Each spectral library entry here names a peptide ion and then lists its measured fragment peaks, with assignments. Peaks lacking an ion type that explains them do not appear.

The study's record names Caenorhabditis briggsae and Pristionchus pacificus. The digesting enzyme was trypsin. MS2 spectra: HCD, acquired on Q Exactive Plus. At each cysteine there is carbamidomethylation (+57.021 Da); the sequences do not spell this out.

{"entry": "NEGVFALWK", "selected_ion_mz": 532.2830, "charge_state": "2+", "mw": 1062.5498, "msms": [[84.045, 8, "imm(E-H2O)"], [84.081, 18, "imm(K-NH3)"], [86.097, 91, "imm(L/I)"], [87.056, 45, "a1"], [102.055, 37, "imm(E)"], [120.081, 61, "imm(F)"], [129.103, 19, "y1-H2O"], [130.087, 13, "y1-NH3"], [147.113, 34, "y1"], [159.092, 21, "imm(W)"], [216.098, 100, "a2"], [226.082, 37, "b2-H2O"], [227.066, 8, "b2-NH3"], [244.093, 77, "b2"], [284.088, 7, "b3-NH3"], [301.115, 35, "b3"], [332.197, 8, "int(FAL)"], [333.192, 54, "y2"], [372.187, 6, "a4"], [375.204, 13, "int(GVFA)"], [400.185, 5, "b4"], [446.277, 19, "y3"], [517.315, 24, "y4"], [523.273, 5, "precursor-H2O++"], [523.770, 5, "precursor-NH3++"], [664.382, 57, "y5"], [763.448, 15, "y6"], [820.472, 87, "y7"]]}
How sure: firm, 99%

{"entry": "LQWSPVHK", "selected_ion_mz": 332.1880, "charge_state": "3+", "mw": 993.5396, "msms": [[70.066, 12, "imm(P)"], [72.082, 8, "imm(V)"], [84.045, 3, "imm(Q-NH3)"], [84.081, 7, "imm(K-NH3)"], [86.097, 100, "imm(L/I)"], [101.071, 2, "imm(Q)"], [110.072, 10, "imm(H)"], [129.102, 6, "y1-H2O"], [130.086, 4, "y1-NH3"], [147.113, 8, "y1"], [159.092, 11, "imm(W)"], [169.134, 2, "int(PV-CO)"], [197.128, 2, "int(PV)"], [225.123, 3, "b2-NH3"], [237.135, 2, "int(VH)"], [240.650, 4, "y4++"], [242.150, 7, "b2"], [246.125, 2, "int(WS-CO)"], [266.161, 5, "y2-H2O"], [274.119, 2, "int(WS)"], [284.171, 13, "y2"], [334.189, 2, "int(PVH)"], [368.692, 6, "y6-NH3++"], [377.204, 3, "y6++"], [383.242, 3, "y3"], [432.229, 7, "y7-H2O++"], [432.725, 10, "y7-NH3++"], [480.294, 12, "y4"], [549.308, 2, "y5-H2O"], [567.325, 7, "y5"]]}
How sure: firm, 99%

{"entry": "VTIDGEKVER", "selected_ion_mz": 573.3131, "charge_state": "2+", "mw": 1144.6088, "msms": [[84.082, 7, "imm(K-NH3)"], [86.097, 80, "imm(L/I)"], [173.129, 52, "a2"], [175.119, 23, "y1"], [183.113, 14, "b2-H2O"], [187.144, 12, "int(TI-CO)"], [201.124, 70, "b2"], [215.139, 12, "int(TI)"], [229.117, 3, "int(ID)"], [296.197, 19, "b3-H2O"], [304.161, 5, "y2"], [330.167, 8, "int(TID)"], [359.198, 17, "y6++"], [403.232, 8, "y3"], [416.712, 23, "y7++"], [429.235, 9, "b4"], [464.251, 7, "y8-H2O++"], [464.742, 4, "y8-NH3++"], [473.254, 88, "y8++"], [514.774, 8, "y9-H2O++"], [523.778, 100, "y9++"], [531.326, 13, "y4"], [564.307, 18, "precursor-H2O++"], [717.390, 39, "y6"], [832.417, 68, "y7"], [927.481, 3, "y8-H2O"], [945.502, 52, "y8"], [1046.547, 11, "y9"]]}
How sure: firm, 99%